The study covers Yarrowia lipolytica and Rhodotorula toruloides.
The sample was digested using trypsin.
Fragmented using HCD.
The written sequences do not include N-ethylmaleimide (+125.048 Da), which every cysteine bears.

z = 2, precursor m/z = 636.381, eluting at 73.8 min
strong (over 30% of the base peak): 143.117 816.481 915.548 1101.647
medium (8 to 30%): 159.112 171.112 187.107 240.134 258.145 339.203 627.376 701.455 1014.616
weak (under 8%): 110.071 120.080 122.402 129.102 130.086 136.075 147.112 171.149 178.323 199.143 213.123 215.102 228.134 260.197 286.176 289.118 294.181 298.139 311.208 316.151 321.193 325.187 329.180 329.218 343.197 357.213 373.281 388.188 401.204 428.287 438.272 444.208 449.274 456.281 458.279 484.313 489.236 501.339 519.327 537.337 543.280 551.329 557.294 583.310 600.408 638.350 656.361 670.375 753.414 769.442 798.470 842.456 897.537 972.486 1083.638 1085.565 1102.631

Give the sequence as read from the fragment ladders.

Precursor m/z 636.381, charge 2+, neutral mass 1270.747 Da.

y series, C-terminal residue first, counted from water plus a proton (19.018):
y1 147.112: +128.094 = K
y2 260.197: +113.085 = L/I
y3 373.281: +113.084 = L/I
y4 501.339: +128.058 = Q
y5 600.408: +99.069 = V
y6 701.455: +101.047 = T
y7 816.481: +115.026 = D
y8 915.548: +99.067 = V
y9 1014.616: +99.068 = V
y10 1101.647: +87.031 = S
Interval from the last y ion to the full peptide (MH+): 170.11 = possibly A + V, or G + L/I

b ions, from the N-terminus, starting at a proton (1.007):
b2 171.112: +170.105 = possibly A + V, or G + L/I
b3 258.145: +87.033 = S
b4 357.213: +99.068 = V
b5 456.281: +99.068 = V

That gives [170.105]SVVDTVQLLK; these steps do not settle the rest. L stands for leucine or isoleucine, which have the same mass.

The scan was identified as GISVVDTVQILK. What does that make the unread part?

- GI: calculated 170.106, observed 170.105
Peptide mass: 1270.750 Da (calculated).

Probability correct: 99%
Fragment matches:
147.112	y1 +K
260.197	y2 +L
373.281	y3 +I
501.339	y4 +Q
600.408	y5 +V
701.455	y6 +T
816.481	y7 +D
915.548	y8 +V
458.279	y8^2
1014.616	y9 +V
1101.647	y10 +S
551.329	y10^2
171.112	b2 +GI
258.145	b3 +S
357.213	b4 +V
456.281	b5 +V
129.102	y1-18
130.086	y1-17
484.313	y4-17
798.470	y7-18
897.537	y8-18
449.274	y8-18^2
1083.638	y10-18
240.134	b3-18
339.203	b4-18
438.272	b5-18
753.414	b8-18
143.117	a2
329.218	a4
428.287	a5
627.376	precursor-18^2
159.112	int SV-28
171.149	int VV-28
187.107	int SV
199.143	int VV
215.102	int VD
228.134	int VQ
286.176	int SVV
298.139	int VDT-18
316.151	int VDT
329.180	int TVQ
401.204	int SVVD
444.208	int DTVQ